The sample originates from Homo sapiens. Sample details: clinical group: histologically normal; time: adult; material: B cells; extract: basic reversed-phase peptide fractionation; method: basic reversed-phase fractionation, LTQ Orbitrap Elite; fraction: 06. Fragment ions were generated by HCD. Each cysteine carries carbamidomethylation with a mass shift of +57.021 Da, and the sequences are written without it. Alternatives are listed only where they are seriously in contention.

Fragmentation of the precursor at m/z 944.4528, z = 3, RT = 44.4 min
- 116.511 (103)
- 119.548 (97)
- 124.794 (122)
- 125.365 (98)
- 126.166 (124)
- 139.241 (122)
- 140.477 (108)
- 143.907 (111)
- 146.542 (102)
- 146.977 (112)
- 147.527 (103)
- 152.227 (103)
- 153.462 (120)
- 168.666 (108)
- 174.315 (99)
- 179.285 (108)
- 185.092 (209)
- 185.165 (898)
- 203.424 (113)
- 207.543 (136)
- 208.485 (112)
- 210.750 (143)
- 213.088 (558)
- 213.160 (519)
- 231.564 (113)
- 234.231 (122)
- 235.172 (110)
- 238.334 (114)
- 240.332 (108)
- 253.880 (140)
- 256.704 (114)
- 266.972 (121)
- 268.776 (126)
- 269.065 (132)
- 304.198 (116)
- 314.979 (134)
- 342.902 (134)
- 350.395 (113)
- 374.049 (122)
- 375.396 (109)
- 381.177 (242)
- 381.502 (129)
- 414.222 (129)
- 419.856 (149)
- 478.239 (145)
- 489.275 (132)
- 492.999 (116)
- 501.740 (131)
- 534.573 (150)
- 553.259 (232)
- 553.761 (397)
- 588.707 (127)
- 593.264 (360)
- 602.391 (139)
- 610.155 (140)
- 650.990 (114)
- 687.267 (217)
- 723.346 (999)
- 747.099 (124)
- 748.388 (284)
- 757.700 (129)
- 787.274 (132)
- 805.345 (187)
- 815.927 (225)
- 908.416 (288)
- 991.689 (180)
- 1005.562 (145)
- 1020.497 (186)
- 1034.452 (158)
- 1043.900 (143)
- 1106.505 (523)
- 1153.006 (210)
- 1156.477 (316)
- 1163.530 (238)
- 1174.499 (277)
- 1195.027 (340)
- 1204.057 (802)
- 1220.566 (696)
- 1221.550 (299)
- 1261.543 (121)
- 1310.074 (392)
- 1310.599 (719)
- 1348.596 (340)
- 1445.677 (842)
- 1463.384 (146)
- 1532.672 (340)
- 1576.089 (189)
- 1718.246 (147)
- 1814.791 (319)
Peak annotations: 185.165 = a2+, 213.160 = b2+, 381.177 = int. PDPA, 478.239 = int. PAATH, 489.275 = y4+, 553.259 = int. PDPAAT, 553.761 = y10++, 593.264 = int. PAATHD, 723.346 = y15++, 748.388 = y7+, 908.416 = y8+, 1106.505 = y10+, 1163.530 = y11+, 1195.027 = y25-H2O++, 1204.057 = y25++, 1220.566 = y12+, 1261.543 = y26++, 1310.074 = y27++, 1348.596 = y14+, 1445.677 = y15+, 1532.672 = y16+
Possible peptides:
1) VLPDPAATHDGPQSPGAGGPTCSATNLSR [90%]
Chemical formula: C117H187N37O43S
Intensity explained: 46%
Bond coverage: 12 of 28
From protein: Serine/threonine-protein kinase N1 (PKN1, Q16512)
Organism: Homo sapiens
Precursor neutral mass: 2830.337 Da
Order not fixed by the main ion series: V1-L2, P5-Q13, G16-A17, P20-T21, S23-T25, N26-R29